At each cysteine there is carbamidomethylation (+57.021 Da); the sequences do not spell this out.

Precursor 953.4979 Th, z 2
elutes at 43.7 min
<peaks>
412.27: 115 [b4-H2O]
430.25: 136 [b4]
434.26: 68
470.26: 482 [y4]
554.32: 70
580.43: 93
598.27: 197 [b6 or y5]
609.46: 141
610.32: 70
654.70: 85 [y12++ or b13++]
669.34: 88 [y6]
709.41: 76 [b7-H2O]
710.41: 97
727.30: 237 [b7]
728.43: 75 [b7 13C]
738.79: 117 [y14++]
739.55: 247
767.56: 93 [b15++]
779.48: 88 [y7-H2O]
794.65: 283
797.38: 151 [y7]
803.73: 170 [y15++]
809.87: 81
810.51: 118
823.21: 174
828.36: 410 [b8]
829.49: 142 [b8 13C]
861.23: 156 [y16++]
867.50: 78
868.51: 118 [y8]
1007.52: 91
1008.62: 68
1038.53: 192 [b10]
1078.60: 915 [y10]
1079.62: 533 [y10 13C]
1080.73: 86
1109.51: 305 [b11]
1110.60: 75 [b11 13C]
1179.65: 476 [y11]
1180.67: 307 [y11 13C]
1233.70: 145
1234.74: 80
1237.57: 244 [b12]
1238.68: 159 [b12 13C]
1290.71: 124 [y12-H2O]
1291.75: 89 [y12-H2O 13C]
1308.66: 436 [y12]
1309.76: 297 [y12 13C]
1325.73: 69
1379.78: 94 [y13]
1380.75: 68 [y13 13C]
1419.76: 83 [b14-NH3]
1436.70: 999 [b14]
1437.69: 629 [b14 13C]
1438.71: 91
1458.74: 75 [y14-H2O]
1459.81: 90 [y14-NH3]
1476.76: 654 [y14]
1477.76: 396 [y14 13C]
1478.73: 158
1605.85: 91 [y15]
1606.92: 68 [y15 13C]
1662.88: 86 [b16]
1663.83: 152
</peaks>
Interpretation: KGDEPAETPLAQAKPEPK
Probability: 99%
Monoisotopic mass: 1904.9844 Da; Mass error: -1.6 ppm; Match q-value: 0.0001; Protein: PilZ domain-containing protein (Bd0378, Q6MQT2); Position in protein: 155-172

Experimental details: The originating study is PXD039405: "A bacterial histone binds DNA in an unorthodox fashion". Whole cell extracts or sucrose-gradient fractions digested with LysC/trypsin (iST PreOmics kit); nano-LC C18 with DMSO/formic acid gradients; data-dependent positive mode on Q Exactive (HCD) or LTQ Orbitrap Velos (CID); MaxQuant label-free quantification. Experimental condition: organism: Bdellovibrio bacteriovorus; material: cells; extract: sucrose gradient top fraction (soluble cytosolic proteins); method: LTQ Orbitrap Velos, CID, 120 min stepped gradient. Protein digestion was performed with trypsin. Frag. method: CID. Fragment m/z values are accurate only to about 0.5.